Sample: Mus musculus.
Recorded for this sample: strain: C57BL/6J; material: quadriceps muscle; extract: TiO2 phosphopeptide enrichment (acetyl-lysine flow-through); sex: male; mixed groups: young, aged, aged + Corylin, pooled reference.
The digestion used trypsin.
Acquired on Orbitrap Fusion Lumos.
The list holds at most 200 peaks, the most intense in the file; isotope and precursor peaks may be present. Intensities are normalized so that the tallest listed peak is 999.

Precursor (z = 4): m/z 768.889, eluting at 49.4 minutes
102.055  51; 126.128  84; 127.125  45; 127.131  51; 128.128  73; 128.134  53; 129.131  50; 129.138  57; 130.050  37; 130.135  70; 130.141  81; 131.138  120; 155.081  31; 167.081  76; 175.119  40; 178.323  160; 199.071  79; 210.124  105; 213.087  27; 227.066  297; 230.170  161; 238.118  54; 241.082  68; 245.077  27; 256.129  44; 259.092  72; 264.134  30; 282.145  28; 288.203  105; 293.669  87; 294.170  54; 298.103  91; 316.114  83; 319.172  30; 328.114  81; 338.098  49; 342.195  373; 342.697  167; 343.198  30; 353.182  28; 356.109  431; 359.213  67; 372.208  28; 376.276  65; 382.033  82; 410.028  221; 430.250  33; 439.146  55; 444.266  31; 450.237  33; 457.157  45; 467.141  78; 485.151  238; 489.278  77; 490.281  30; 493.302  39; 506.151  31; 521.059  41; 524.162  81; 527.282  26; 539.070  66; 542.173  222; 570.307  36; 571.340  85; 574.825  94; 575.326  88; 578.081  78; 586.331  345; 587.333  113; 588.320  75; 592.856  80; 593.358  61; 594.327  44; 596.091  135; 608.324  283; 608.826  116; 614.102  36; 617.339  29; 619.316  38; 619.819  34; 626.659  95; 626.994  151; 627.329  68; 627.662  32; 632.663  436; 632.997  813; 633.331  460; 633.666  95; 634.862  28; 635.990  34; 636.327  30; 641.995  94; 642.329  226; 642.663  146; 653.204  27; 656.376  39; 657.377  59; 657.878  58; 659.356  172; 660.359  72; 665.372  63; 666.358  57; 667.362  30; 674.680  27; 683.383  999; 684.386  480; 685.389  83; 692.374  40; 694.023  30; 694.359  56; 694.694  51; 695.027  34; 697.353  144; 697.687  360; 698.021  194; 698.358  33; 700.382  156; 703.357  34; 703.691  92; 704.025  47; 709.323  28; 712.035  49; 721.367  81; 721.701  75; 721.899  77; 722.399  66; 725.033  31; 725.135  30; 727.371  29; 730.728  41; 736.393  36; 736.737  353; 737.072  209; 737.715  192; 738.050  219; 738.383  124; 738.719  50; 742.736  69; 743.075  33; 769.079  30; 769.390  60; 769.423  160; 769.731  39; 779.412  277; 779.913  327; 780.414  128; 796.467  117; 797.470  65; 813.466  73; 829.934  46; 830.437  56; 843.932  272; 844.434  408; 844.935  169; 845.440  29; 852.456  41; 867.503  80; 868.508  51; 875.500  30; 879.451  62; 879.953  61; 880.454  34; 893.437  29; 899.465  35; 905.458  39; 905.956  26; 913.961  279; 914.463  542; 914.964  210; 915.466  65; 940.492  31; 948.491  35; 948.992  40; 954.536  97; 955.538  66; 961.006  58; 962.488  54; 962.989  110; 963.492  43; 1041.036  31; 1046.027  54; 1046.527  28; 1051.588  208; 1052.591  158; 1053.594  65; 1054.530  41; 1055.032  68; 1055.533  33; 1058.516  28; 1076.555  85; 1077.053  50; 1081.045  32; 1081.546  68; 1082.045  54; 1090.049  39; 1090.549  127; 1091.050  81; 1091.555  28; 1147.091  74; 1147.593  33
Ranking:
1) [TMT6plex]-EAGTAPAK[TMT6plex]EEDEAS[Phospho]PPSALPPGLGSR (prob. 0.99)
Intensity explained: 46%; Bond coverage: 20 of 25; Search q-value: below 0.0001
Annotated peaks:
175.119	y1
319.172	y3
489.278	y5
586.331	y6
293.669	y6²⁺
683.383	y7
342.195	y7²⁺
796.467	y8
867.503	y9
954.536	y10
1051.588	y11
574.825	y12²⁺
359.213	b1
430.250	b2
588.320	b4
659.356	b5
592.856	b8²⁺
657.377	b9²⁺
721.899	b10²⁺
779.412	b11²⁺
843.932	b12²⁺
879.451	b13²⁺
665.372	y7-H2O
666.358	y7-NH3
570.307	b4-H2O
913.961	b14-H3PO4²⁺
962.488	b15-H3PO4²⁺
1054.530	b17-H3PO4²⁺
1090.049	b18-H3PO4²⁺
238.118	internal PSA-H2O
256.129	internal PSA
264.134	internal PPS-H2O
282.145	internal PPS
298.103	internal DEA-H2O
316.114	internal DEA
353.182	internal PPSA
899.465	internal PAK[TMT6plex]EED
102.055	imm(E)
230.170	tag ion
126.128	reporter ion
127.125	reporter ion
127.131	reporter ion
128.128	reporter ion
128.134	reporter ion
129.131	reporter ion
129.138	reporter ion
130.135	reporter ion
130.141	reporter ion
131.138	reporter ion
294.170	y6²⁺ M+1
342.697	y7²⁺ M+1
343.198	y7²⁺ M+2
490.281	y5 M+1
575.326	y12²⁺ M+1
587.333	y6 M+1
593.358	b8²⁺ M+1
657.878	b9²⁺ M+1
660.359	b5 M+1
667.362	y7-NH3 M+1
684.386	y7 M+1
685.389	y7 M+2
722.399	b10²⁺ M+1
779.913	b11²⁺ M+1
780.414	b11²⁺ M+2
797.470	y8 M+1
844.434	b12²⁺ M+1
844.935	b12²⁺ M+2
845.440	b12²⁺ M+3
868.508	y9 M+1
879.953	b13²⁺ M+1
880.454	b13²⁺ M+2
914.463	b14-H3PO4²⁺ M+1
914.964	b14-H3PO4²⁺ M+2
915.466	b14-H3PO4²⁺ M+3
955.538	y10 M+1
962.989	b15-H3PO4²⁺ M+1
963.492	b15-H3PO4²⁺ M+2
1052.591	y11 M+1
1053.594	y11 M+2
1055.032	b17-H3PO4²⁺ M+1
1055.533	b17-H3PO4²⁺ M+2